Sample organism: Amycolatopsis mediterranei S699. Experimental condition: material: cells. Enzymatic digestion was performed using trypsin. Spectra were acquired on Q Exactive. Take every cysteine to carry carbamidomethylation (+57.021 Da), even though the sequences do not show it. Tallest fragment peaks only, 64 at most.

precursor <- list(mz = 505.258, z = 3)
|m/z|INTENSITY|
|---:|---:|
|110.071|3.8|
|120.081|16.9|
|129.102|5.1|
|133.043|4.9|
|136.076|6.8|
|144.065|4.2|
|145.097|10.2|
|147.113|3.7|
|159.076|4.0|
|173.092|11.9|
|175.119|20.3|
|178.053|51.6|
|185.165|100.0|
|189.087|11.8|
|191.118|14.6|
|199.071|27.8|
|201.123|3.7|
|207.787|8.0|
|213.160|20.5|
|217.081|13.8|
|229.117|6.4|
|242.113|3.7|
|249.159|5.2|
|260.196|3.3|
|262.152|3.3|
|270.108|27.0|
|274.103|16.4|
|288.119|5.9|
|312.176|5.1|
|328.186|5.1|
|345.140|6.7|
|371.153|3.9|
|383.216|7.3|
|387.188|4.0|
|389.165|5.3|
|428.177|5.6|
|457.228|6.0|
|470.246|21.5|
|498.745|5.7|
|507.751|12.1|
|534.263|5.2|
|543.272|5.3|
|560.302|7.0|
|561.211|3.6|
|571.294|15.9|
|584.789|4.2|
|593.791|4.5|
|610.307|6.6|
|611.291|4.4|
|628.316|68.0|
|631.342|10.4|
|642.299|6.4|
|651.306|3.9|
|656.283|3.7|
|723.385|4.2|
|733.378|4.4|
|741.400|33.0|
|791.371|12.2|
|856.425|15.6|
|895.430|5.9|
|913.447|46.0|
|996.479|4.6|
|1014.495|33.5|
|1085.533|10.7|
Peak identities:
* 175.12 = y1+
* 312.18 = y2+
* 383.22 = y3+
* 470.25 = y4+
* 571.29 = y5+
* 628.32 = y6+
* 741.40 = y7+
* 856.43 = y8+
* 913.45 = y9+
* 457.23 = y9++
* 1014.50 = y10+
* 507.75 = y10++
* 1085.53 = y11+
* 543.27 = y11++
* 593.79 = y12++
* 651.31 = y13++
* 213.16 = b2+
* 328.19 = b3+
* 610.31 = y6-H2O+
* 611.29 = y6-NH3+
* 723.39 = y7-H2O+
* 895.43 = y9-H2O+
* 996.48 = y10-H2O+
* 498.75 = y10-H2O++
* 534.26 = y11-H2O++
* 584.79 = y12-H2O++
* 642.30 = y13-H2O++
* 185.17 = a2+
* 145.10 = int(TA-CO)
* 159.08 = int(TG)
* 173.09 = int(TA)
* 189.09 = int(TS)
* 199.07 = int(DT-H2O)
* 201.12 = int(ID-CO)
* 217.08 = int(DT)
* 229.12 = int(ID)
* 270.11 = int(DTA-H2O)
* 274.10 = int(TGD)
* 288.12 = int(DTA)
* 345.14 = int(ATGD)
* 387.19 = int(TGDL)
* 389.17 = int(DTAT)
* 110.07 = immonium H
Candidates, best first:
1) VIDTATGDLGTSAHR [99%]
Molecular formula: C62H104N20O24; Calculated mass: 1512.7532 Da; Intensity explained: 78%; Cleavages seen: 13 of 14; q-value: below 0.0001; Protein match: Serine--tRNA ligase (RAM_00980, A0A9R0NQE6); Observed mass: 1512.752 Da